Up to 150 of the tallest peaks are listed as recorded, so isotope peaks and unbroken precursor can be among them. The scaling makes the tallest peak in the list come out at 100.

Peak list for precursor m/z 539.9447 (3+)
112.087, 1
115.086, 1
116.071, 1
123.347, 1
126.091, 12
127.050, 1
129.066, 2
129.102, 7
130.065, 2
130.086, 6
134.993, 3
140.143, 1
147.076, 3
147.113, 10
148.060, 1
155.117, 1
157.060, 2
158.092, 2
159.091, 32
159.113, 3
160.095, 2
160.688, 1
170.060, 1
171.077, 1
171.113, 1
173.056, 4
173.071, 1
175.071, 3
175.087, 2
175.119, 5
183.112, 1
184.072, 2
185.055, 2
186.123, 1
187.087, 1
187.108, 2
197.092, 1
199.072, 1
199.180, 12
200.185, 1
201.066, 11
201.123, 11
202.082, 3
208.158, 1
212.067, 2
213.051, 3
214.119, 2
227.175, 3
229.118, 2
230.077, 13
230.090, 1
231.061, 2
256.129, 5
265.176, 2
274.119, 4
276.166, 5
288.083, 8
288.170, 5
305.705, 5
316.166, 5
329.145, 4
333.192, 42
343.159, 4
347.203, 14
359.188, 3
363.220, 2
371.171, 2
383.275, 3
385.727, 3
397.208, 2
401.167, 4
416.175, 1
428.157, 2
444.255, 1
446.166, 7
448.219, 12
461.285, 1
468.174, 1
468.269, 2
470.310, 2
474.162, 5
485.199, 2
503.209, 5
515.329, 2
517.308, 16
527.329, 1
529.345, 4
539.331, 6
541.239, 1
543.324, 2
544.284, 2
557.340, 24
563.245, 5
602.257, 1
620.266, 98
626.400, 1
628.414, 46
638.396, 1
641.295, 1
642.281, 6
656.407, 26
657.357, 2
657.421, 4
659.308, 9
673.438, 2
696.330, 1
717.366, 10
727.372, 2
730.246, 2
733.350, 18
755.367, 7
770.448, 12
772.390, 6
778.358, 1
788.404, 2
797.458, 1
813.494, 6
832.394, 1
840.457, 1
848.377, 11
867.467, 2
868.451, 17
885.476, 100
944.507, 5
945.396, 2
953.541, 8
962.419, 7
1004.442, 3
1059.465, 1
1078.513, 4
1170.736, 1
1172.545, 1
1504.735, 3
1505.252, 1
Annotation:
immonium R-NH3	112.087
y1-H2O	129.102
y1-NH3	130.086
internal-SS-CO	147.076
y1	147.113
internal-SS-H2O	157.060
immonium W	159.091
internal-SV-CO	159.113
immonium W iso1	160.095
internal-IG	171.113
internal-GD	173.056
internal-SS	175.071
internal-VN-CO	186.123
internal-SV	187.108
a2	199.180
a2 iso1	200.185
internal-DI-CO	201.123
internal-ND-CO	202.082
internal-VN	214.119
b2	227.175
internal-DI	229.118
internal-ND	230.077
internal-DD	231.061
internal-GDD	288.083
y2-NH3	316.166
internal-VND	329.145
y2	333.192
internal-NDI	343.159
b3	383.275
b7²⁺	385.727
internal-DIGD	401.167
y7-NH3²⁺	416.175
internal-LRSS	444.255
y3	448.219
b4	470.310
internal-GDDW	474.162
a5	529.345
b5	557.340
y4	563.245
y5-H2O	602.257
y5	620.266
a6	628.414
b6-H2O	638.396
b6	656.407
b6 iso1	657.421
y12²⁺	696.330
y6	733.350
b7	770.448
y7	848.377
b8-H2O	867.467
b8-NH3	868.451
b8	885.476
y8-NH3	945.396
y8	962.419
y13	1504.735
Peptide matches:
#1 LLRSSVNDIGDDWK, probability 99%
Modifications: none
Chemical formula: C70H112N20O24
Cleavages seen: 13 of 13
Taxon: Gallus gallus
Neutral mass: 1616.812 Da
Cleavage: one end was not made by the enzyme
Stretches of unproven order: none

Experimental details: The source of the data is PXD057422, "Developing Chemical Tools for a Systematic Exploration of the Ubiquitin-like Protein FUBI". The sample is from Homo sapiens. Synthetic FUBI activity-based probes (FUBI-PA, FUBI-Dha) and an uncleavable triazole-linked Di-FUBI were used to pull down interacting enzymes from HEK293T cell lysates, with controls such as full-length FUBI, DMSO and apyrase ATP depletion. The sample: strain: HEK293T; material: cell lysate pulldown; extract: neutravidin affinity pulldown. Proteins were digested with trypsin. Run on Orbitrap Exploris 480. Fragment m/z values are singly charged equivalents where a charge could be assigned, and as recorded otherwise.